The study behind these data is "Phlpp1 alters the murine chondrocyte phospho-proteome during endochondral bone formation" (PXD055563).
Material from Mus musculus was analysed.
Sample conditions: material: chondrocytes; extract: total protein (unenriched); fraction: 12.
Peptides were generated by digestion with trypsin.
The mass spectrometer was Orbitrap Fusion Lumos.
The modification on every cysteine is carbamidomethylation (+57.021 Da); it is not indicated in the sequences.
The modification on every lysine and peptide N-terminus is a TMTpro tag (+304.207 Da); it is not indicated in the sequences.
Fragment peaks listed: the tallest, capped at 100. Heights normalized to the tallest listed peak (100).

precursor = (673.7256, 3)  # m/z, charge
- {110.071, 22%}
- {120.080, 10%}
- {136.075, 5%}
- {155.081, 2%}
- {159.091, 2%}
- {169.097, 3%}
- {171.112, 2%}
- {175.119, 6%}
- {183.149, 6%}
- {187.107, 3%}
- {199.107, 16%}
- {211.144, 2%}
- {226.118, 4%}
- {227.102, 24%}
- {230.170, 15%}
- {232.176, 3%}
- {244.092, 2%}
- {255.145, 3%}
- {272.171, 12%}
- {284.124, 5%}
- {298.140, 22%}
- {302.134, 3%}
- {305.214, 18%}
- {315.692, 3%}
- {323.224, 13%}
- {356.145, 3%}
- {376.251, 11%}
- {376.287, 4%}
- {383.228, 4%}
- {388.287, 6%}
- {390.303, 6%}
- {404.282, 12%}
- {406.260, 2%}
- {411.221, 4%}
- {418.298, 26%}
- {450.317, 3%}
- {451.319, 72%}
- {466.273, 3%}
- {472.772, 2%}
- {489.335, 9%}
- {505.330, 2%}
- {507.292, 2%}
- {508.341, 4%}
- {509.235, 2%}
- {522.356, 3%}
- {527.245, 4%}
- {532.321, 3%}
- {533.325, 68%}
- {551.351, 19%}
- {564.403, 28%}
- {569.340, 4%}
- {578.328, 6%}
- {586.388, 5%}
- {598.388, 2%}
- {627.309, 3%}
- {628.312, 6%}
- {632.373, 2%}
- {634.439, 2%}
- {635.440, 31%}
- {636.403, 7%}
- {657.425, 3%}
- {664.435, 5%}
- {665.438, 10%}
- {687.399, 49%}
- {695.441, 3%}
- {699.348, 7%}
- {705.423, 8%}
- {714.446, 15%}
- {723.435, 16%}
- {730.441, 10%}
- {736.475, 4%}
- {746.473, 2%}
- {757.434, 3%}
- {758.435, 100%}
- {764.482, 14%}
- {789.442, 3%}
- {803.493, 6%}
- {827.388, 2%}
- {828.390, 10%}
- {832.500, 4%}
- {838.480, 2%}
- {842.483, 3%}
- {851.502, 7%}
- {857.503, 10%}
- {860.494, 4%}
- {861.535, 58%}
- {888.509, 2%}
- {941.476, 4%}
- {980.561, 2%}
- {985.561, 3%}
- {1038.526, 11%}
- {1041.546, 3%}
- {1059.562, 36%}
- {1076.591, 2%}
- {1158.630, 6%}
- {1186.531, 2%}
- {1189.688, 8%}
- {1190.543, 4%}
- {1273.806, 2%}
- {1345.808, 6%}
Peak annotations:
  451.32 y1
  564.40 y2
  635.44 y3
  764.48 y4
  861.54 y5
  418.30 b1
  533.33 b2
  687.40 b4
  758.44 b5
  857.50 b6
  1059.56 b8
  1158.63 b9
  746.47 y4-H2O
  1041.55 b8-H2O
  390.30 a1
  505.33 a2
  730.44 a5
  155.08 int. PG
  169.10 int. VS-H2O
  171.11 int. AV
  187.11 int. VS
  199.11 int. PE-CO
  226.12 int. PGA
  227.10 int. PE
  284.12 int. VSD-H2O
  298.14 int. PEA
  302.13 int. VSD
  411.22 int. PEAI
  527.25 int. PGAVSD
  305.21 whole tag
Candidate peptides:
1. LDPGAVSDVPEAIK (near certain)
Calculated monoisotopic mass: 2018.1545 Da | Precursor error: +0.2 ppm | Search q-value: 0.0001 | Protein's organism: Mus musculus | Observed mass: 2018.155 Da